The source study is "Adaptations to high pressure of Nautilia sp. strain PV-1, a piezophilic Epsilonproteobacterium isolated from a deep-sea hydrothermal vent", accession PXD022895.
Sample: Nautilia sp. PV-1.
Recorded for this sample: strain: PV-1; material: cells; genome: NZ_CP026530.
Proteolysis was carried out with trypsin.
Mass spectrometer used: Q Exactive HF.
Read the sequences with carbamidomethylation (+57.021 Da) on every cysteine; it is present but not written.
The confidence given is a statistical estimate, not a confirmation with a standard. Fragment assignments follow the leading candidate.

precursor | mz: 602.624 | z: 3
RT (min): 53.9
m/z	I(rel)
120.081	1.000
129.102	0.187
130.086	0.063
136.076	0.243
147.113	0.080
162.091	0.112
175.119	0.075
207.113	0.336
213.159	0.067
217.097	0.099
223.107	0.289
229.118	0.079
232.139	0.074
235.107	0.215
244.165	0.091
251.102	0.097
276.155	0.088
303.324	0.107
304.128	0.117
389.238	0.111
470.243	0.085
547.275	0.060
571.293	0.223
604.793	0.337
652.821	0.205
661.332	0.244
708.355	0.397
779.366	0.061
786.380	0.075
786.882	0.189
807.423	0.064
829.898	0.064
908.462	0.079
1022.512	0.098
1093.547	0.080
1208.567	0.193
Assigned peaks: y1 +R at 175.119; y2 +G at 232.139; y4 +TH at 470.243; y5 +T at 571.293; y6 +H at 708.355; y7 +V at 807.423; y8 +T at 908.462; y9 +N at 1022.512; y10 +A at 1093.547; y10 2+ at 547.275; y11 +D at 1208.567; y11 2+ at 604.793; y12 2+ +I at 661.332; y14 2+ +SY at 786.380; y15 2+ +S at 829.898; b2 +FS at 235.107; y12-NH3 2+ at 652.821; b2-H2O at 217.097; b3-H2O at 304.128; a2 at 207.113; SY-CO internal at 223.107; ID internal at 229.118; SY internal at 251.102; imm(F) at 120.081; imm(Y) at 136.076
Sequence: FSSYIDANTVHTTHGR 0.99
Formula: C78H116N24O26 | Share of listed intensity explained: 81% | Protein: OorB subunit of 2-oxoglutarate:acceptor oxidoreductase (NAMH_1227, B9L5I2) | Neutral mass: 1804.850 Da